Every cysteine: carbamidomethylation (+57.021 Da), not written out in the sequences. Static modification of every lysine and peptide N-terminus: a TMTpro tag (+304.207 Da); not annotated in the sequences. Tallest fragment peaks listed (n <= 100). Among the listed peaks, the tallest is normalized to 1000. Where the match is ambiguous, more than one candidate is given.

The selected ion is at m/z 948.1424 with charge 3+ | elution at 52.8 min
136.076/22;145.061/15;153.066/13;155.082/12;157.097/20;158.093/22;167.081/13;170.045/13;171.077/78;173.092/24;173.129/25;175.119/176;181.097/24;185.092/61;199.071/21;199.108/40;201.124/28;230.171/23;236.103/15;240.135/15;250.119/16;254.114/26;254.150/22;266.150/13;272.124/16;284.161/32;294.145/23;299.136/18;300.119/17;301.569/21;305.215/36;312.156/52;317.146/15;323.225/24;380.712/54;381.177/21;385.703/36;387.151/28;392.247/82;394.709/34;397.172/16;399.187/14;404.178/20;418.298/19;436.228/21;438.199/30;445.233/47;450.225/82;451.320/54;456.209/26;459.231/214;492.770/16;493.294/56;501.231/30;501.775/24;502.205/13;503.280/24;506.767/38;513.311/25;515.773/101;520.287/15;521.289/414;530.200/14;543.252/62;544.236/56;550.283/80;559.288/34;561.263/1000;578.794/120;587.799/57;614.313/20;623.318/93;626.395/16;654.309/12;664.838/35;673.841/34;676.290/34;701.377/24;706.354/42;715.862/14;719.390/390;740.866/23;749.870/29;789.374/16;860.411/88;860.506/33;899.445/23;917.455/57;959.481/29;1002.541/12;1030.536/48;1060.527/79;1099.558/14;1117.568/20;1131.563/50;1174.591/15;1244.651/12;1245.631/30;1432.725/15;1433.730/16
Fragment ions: internal SG = 145.061; internal AT-H2O = 155.082; internal PS-CO = 157.097; y1-NH3+ = 158.093; internal PS-H2O = 167.081; internal AT = 173.092; internal LS-CO = 173.129; y1+ = 175.119; internal PS = 185.092; internal LS = 201.124; internal PSS-H2O = 254.114; internal PSS = 272.124; internal DPS = 300.119; whole tag = 305.215; internal SGAT = 317.146; internal DPSS = 387.151; b1+ = 392.247; a2+ = 493.294; b2-H2O+ = 503.280; b2+ = 521.289; y5-H2O+ = 543.252; y5-NH3+ = 544.236; y5+ = 561.263; y12-NH3++ = 614.313; y6+ = 676.290; b4-CH4SO+ = 701.377; y7+ = 789.374; y8+ = 860.411; b6-CH4SO+ = 917.455; y9+ = 959.481; b7-CH4SO+ = 1030.536; y10+ = 1060.527; b8-CH4SO+ = 1117.568; y11+ = 1131.563; b9-CH4SO+ = 1174.591; y12+ = 1244.651; b10-CH4SO+ = 1245.631; y14+ = 1432.725; y14+ isotope = 1433.730
Plausible peptides:
* SEPM(+15.99)SELSGATTSLATVALDPSSDR | 90%
PTMs: oxidation on M4
Precursor mass error: +6.3 ppm
Explained intensity: 53%
Cleavages seen: 12 of 24
Neutral mass: 2841.405 Da

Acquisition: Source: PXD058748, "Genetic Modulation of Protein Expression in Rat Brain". Sample organism: Rattus norvegicus. Sample details: material: whole brain. Enzyme used for proteolysis: trypsin. Data were collected with HCD fragmentation on Orbitrap Fusion.